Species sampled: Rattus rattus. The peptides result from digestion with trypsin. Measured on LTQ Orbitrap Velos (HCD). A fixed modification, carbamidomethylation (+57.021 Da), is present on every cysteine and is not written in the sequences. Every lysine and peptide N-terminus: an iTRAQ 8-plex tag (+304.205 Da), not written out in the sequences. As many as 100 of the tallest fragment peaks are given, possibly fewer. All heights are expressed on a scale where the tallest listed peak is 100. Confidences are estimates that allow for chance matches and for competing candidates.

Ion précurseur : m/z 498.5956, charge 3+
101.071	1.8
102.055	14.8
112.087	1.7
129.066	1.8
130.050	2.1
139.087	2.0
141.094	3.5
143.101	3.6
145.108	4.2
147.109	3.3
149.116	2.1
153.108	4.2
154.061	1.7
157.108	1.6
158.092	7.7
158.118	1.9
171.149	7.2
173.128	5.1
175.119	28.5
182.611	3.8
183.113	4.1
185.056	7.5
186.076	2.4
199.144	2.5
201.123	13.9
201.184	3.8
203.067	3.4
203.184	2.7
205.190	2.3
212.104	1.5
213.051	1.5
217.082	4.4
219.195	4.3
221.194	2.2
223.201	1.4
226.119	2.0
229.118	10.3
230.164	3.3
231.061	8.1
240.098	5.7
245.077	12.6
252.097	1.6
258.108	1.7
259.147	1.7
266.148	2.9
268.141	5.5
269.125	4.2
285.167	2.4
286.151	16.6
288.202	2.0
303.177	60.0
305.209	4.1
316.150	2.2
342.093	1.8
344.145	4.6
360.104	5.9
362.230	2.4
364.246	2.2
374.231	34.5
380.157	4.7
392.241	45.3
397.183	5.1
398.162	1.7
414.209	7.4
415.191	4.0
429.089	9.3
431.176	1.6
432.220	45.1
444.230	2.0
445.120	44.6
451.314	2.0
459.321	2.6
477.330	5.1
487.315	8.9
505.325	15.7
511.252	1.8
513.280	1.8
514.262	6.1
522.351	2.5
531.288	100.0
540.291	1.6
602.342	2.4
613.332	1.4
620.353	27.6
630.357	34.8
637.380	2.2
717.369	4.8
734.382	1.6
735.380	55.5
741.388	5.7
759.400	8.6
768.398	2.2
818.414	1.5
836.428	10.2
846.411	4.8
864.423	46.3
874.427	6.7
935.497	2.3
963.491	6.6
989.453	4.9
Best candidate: SIDDEVVEQR
Assignment confidence: very strong
Close rivals: n/a
Modifications: only the fixed ones; Calculated mass: 1492.7676 Da; Mass error: -1.8 ppm; Bonds covered: 9 of 9; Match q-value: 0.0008; Protein match: 5'-AMP-activated protein kinase catalytic subunit alpha-2 (Prkaa2, Q09137); Precursor neutral mass: 1492.765 Da
Explained peaks:
  101.071 immonium Q
  102.055 immonium E
  112.087 immonium R-NH3
  157.108 y(1)-H2O
  158.092 y(1)-NH3
  171.149 int(VV-CO)
  175.119 y(1)
  199.144 int(VV)
  201.123 int(ID-CO)
  203.067 int(DD-CO)
  217.082 int(DE-CO)
  229.118 int(ID)
  231.061 int(DD)
  240.098 int(EQ-H2O)
  245.077 int(DE)
  258.108 int(EQ)
  266.148 y(4)++
  285.167 y(2)-H2O
  286.151 y(2)-NH3
  303.177 y(2)
  305.209 intact tag
  342.093 int(DDE-H2O)
  344.145 int(IDD)
  360.104 int(DDE)
  364.246 a(1)
  392.241 b(1)
  414.209 y(3)-H2O
  415.191 y(3)-NH3
  432.220 y(3)
  477.330 a(2)
  487.315 b(2)-H2O
  505.325 b(2)
  513.280 y(4)-H2O
  514.262 y(4)-NH3
  531.288 y(4)
  602.342 b(3)-H2O
  613.332 y(5)-NH3
  620.353 b(3)
  630.357 y(5)
  717.369 b(4)-H2O
  735.380 b(4)
  741.388 y(6)-H2O
  759.400 y(6)
  836.428 a(5)
  846.411 b(5)-H2O
  864.423 b(5)
  874.427 y(7)
  935.497 a(6)
  963.491 b(6)
  989.453 y(8)